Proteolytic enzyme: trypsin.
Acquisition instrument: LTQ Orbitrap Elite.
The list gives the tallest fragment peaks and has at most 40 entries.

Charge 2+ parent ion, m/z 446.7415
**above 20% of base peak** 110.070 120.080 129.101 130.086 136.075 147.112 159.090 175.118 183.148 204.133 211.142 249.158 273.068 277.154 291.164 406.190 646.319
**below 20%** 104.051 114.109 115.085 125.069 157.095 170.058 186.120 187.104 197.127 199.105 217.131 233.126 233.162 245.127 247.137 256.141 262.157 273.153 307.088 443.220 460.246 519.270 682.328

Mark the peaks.
147.112 -> y1 | 204.133 -> y2 | 291.164 -> y3 | 406.190 -> y4 | 519.270 -> y5 | 211.142 -> b2 | 129.101 -> y1-H2O | 130.086 -> y1-NH3 | 186.120 -> y2-H2O | 187.104 -> y2-NH3 | 273.153 -> y3-H2O | 183.148 -> a2 | 249.158 -> internal IY-CO | 277.154 -> internal IY | 136.075 -> imm Y

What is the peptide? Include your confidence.
PIYIDSGK
How sure: 0.99

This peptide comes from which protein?
Basement membrane-specific heparan sulfate proteoglycan core protein (CLF_102536, G7YN43, Clonorchis sinensis), residues 5713 to 5720 (shared; other genes: 1).

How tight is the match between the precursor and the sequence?
The theoretical m/z is 446.7424, which gives an error of -1.9 ppm.